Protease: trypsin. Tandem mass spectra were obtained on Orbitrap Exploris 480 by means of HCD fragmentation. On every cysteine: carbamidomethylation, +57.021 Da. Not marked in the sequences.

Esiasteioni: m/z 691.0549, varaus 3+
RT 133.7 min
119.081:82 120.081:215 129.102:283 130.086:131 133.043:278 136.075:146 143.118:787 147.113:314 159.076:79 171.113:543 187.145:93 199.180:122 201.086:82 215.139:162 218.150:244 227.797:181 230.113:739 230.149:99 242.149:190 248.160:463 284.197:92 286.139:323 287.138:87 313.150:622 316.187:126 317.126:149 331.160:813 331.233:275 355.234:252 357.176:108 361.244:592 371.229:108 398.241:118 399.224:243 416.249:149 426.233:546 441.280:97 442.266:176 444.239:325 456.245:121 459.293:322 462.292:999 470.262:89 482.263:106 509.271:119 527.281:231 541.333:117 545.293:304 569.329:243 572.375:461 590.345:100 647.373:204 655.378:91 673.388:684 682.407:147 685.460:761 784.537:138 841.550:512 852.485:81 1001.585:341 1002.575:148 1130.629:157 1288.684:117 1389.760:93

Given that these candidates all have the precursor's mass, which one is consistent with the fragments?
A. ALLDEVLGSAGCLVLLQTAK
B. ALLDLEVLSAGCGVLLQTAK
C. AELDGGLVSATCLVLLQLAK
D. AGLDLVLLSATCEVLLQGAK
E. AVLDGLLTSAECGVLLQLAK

Answer: E
Series b and y, matched ions: 2 for A, 3 for B, 9 for C, 9 for D and 17 for E.

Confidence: 99%
Explained peaks:
mz,ion
129.102,y1-H2O
130.086,y1-NH3
133.043,immonium C(cam)
143.118,a2
147.113,y1
171.113,b2
218.150,y2
230.149,y4 2+
284.197,b3
286.139,LDG internal
317.126,CGV internal
331.233,y3
355.234,LLQ internal
371.229,a4
399.224,b4
441.280,y4-H2O
442.266,y4-NH3
456.245,b5
459.293,y4
541.333,a6
569.329,b6
572.375,y5
682.407,b7
685.460,y6
841.550,y8
852.485,b9-H2O
1001.585,y9
1130.629,y10
1288.684,y12